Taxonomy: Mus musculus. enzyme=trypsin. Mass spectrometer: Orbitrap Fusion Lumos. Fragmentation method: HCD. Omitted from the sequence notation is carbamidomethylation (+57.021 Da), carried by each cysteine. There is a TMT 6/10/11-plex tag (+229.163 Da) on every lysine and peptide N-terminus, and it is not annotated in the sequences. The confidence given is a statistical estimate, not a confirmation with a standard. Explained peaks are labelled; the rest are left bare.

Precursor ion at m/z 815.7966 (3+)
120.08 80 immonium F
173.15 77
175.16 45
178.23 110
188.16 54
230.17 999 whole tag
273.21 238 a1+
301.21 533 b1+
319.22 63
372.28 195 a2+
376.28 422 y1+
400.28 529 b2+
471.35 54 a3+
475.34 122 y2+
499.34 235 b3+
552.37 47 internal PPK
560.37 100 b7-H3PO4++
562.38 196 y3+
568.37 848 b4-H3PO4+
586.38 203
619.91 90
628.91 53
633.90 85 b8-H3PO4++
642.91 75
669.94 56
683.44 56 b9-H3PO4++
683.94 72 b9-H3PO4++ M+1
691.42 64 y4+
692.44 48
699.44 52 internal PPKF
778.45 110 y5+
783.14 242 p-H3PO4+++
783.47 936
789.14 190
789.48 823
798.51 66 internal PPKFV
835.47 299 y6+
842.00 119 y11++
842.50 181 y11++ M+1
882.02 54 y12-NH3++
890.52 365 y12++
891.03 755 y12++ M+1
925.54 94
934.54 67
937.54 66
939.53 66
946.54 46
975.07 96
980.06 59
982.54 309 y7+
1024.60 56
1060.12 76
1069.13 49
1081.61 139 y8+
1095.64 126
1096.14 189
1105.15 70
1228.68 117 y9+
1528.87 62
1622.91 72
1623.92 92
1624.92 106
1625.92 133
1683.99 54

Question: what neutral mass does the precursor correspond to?
2444.368 Da, calculated as (m/z − 1.00728) × 3.

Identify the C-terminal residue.
Residue: lysine (K).

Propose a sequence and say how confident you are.
AVVS(ph)PPKFVFGSESVK
Estimated probability: 0.99
Could also be: none close